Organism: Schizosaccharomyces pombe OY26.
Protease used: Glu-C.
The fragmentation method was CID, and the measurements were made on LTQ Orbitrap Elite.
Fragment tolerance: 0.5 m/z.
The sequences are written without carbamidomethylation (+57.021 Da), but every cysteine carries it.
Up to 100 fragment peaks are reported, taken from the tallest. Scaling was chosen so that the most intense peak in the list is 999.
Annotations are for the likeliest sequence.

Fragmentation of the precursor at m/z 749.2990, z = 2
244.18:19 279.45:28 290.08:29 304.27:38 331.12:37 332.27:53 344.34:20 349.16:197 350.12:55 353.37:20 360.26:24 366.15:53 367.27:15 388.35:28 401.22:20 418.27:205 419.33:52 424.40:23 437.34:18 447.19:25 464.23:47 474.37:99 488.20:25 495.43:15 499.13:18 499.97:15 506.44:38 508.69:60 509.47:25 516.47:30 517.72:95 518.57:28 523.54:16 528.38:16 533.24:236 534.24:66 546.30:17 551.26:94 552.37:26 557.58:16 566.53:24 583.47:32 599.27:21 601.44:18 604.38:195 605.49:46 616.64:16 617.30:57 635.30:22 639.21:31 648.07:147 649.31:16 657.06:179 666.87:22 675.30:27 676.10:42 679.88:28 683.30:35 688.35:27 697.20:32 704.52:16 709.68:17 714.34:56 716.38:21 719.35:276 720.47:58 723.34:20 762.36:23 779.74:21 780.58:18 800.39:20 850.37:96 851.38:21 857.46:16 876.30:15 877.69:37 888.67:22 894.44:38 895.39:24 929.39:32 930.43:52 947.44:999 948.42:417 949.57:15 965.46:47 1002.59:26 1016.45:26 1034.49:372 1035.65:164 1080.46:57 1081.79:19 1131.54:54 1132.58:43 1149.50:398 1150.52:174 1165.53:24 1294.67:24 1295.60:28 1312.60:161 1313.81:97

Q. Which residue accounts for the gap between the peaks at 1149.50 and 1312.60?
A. Delta = 163.10; match: tyrosine (Y) (residue mass 163.06).

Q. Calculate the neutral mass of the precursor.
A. Result 1496.583 Da; calc: (m/z − 1.00728) × 2.

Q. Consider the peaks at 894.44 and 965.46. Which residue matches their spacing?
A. Gap 71.02: alanine (A), residue mass 71.04.

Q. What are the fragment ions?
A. 304.27 -> y2, 418.27 -> y3, 604.38 -> y5, 719.35 -> y6, 360.26 -> y6^2+, 850.37 -> y7, 947.44 -> y8, 474.37 -> y8^2+, 1034.49 -> y9, 517.72 -> y9^2+, 1149.50 -> y10, 1312.60 -> y11, 657.06 -> y11^2+, 349.16 -> b3, 464.23 -> b4, 551.26 -> b5, 894.44 -> b8, 965.46 -> b9, 1080.46 -> b10, 929.39 -> y8-H2O, 930.43 -> y8-NH3, 1016.45 -> y9-H2O, 1131.54 -> y10-H2O, 1295.60 -> y11-NH3, 331.12 -> b3-H2O, 332.27 -> b3-NH3, 447.19 -> b4-NH3, 762.36 -> b7-NH3, 533.24 -> y4 or b5-H2O, 350.12 -> b3 isotope, 419.33 -> y3 isotope, 552.37 -> b5 isotope, 605.49 -> y5 isotope, 720.47 -> y6 isotope, 851.38 -> y7 isotope, 895.39 -> b8 isotope, 948.42 -> y8 isotope, 1035.65 -> y9 isotope, 1132.58 -> y10-H2O isotope, 1150.52 -> y10 isotope

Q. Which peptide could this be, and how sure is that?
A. {"NAYDSPMDADNRE": "near certain"}

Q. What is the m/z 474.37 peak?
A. m/z 474.37 is assigned as y8^2+, that is, the last 8 residues (PMDADNRE), charge 2+.

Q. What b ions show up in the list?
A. b3, b4, b5, b8, b9 and b10.